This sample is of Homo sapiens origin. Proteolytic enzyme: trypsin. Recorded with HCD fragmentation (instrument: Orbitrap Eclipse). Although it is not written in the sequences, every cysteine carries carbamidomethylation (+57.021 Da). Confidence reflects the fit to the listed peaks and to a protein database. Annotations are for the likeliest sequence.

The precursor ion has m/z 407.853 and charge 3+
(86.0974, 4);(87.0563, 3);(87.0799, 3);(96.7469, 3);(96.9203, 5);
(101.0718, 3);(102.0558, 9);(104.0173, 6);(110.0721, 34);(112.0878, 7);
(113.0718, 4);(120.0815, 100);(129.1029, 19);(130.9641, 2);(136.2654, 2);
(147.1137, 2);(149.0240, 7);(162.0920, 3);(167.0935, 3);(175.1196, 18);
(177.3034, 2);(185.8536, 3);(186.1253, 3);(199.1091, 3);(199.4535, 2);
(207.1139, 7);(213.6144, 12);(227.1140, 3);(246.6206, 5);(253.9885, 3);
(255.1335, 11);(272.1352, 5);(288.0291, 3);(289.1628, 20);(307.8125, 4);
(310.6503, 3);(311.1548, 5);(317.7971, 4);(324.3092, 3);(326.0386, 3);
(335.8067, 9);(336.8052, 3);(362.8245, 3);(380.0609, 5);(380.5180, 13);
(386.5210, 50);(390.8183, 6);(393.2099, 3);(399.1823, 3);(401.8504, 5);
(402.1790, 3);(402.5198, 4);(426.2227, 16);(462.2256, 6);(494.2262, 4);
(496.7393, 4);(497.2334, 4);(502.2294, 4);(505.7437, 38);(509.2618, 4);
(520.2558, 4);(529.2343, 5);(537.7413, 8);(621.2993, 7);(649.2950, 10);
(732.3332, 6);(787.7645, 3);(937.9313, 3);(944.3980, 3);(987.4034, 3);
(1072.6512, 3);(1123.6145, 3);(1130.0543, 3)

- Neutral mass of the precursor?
  With 1.00728 as the proton mass, (m/z − 1.00728) × 3 = 1220.537 Da.

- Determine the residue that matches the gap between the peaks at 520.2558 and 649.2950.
  They sit 129.0392 apart, and that matches glutamate (E) (residue mass 129.0426).

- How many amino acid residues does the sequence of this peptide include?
  It has 9 residues.

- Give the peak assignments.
  87.0563 [imm N]; 102.0558 [imm E]; 110.0721 [imm H]; 112.0878 [imm R-17]; 120.0815 [imm F]; 175.1196 [y(1)]; 207.1139 [a(2)]; 213.6144 [y(3)^2]; 272.1352 [y(2)-17]; 289.1628 [y(2)]; 386.5210 [prec-64^3]; 401.8504 [prec-18^3]; 402.1790 [prec-17^3]; 426.2227 [y(3)]; 462.2256 [y(7)-64^2]; 494.2262 [y(7)^2]; 502.2294 [int SREE]; 505.7437 [y(8)-64^2]; 509.2618 [y(4)-64]; 520.2558 [b(4)]; 529.2343 [y(8)-17^2]; 537.7413 [y(8)^2]; 621.2993 [a(5)]; 649.2950 [b(5)]; 732.3332 [b(6)-64]

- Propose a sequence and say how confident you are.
  FSREEM[Oxidation]HNR
Assignment confidence: 0.99

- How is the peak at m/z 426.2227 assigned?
  The peak at m/z 426.2227 is the ion y(3), which here means the last 3 residues (HNR), charge 1+.

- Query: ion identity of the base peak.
  That peak, m/z 120.0815, is imm F: the immonium ion of phenylalanine.